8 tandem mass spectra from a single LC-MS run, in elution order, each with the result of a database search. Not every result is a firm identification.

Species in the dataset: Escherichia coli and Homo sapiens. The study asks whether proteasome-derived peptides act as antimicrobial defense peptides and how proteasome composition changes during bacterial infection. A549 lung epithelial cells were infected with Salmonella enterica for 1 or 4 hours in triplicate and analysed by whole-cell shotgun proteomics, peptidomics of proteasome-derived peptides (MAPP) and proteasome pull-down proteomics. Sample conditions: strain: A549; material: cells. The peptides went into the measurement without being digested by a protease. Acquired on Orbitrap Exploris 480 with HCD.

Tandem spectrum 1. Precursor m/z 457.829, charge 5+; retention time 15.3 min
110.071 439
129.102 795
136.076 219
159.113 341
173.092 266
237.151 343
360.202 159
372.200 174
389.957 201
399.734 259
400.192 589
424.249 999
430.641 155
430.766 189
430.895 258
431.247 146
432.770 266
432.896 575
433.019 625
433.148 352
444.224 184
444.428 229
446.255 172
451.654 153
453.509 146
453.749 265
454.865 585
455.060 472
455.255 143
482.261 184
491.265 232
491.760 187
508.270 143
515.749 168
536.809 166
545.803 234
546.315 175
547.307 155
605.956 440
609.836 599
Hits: no peptide assigned

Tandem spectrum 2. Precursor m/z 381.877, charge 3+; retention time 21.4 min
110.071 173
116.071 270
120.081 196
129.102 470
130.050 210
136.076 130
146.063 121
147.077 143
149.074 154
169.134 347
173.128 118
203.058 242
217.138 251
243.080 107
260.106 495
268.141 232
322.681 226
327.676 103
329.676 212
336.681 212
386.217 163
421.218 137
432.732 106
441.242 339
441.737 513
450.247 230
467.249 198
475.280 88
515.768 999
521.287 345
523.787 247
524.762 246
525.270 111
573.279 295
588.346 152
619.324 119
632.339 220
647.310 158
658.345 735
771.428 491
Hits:
1. IMQIHSRKM 95%
Peaks accounted for:
| m/z | ion |
|---|---|
| 521.287 | y4 |
| 658.345 | y5 |
| 329.676 | y5^2 |
| 771.428 | y6 |
| 386.217 | y6^2 |
| 450.247 | y7^2 |
| 515.768 | y8^2 |
| 441.242 | y7-H2O^2 |
| 441.737 | y7-NH3^2 |
| 217.138 | a2 |
| 260.106 | internal-MQ |
| 110.071 | imm. H |

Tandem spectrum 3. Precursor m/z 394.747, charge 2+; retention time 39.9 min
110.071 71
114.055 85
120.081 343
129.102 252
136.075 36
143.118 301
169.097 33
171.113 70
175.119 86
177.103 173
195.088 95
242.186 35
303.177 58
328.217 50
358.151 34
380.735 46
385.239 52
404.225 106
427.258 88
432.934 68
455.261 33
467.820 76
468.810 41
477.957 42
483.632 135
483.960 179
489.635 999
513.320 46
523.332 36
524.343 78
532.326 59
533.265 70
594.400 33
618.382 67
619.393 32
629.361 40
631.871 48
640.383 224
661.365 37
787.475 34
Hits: not identified

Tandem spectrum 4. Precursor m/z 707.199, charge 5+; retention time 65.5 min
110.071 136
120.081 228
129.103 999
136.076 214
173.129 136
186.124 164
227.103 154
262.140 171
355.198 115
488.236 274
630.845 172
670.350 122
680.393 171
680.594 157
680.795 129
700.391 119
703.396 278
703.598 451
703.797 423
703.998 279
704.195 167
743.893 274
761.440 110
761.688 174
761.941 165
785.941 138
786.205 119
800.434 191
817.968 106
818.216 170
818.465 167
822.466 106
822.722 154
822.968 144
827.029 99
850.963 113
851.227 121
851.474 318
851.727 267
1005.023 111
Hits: unassigned

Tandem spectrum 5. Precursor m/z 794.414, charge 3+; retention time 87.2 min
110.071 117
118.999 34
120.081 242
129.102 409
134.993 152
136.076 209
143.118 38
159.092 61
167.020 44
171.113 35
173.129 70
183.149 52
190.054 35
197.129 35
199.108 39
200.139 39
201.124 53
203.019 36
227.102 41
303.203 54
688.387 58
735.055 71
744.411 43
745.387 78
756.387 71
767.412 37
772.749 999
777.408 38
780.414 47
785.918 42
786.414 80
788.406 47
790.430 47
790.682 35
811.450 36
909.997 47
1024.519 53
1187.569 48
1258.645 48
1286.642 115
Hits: unidentified

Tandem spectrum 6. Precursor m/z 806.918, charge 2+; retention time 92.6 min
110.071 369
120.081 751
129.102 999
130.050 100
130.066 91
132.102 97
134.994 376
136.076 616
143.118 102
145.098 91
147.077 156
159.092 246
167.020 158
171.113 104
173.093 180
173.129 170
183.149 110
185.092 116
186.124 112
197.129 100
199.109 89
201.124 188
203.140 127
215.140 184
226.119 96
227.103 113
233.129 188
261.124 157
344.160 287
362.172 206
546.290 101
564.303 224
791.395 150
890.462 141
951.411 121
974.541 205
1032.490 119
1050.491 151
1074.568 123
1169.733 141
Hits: not identified

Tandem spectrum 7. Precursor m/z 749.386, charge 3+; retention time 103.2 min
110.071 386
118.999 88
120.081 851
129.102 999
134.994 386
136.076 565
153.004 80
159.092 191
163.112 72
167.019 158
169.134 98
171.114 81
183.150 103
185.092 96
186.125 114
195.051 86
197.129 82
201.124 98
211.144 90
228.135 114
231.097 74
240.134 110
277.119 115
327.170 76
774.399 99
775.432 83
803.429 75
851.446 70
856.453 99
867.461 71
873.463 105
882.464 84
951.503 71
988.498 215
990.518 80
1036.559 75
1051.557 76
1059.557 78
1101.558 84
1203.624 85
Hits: none found

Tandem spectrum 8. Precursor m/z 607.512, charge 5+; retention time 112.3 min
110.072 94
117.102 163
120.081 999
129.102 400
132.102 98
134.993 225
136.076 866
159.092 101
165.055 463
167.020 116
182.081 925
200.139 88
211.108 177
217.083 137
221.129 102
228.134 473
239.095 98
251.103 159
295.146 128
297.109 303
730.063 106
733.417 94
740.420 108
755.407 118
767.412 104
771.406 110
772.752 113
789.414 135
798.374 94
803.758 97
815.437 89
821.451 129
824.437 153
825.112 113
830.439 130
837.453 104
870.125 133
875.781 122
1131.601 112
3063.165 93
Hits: unknown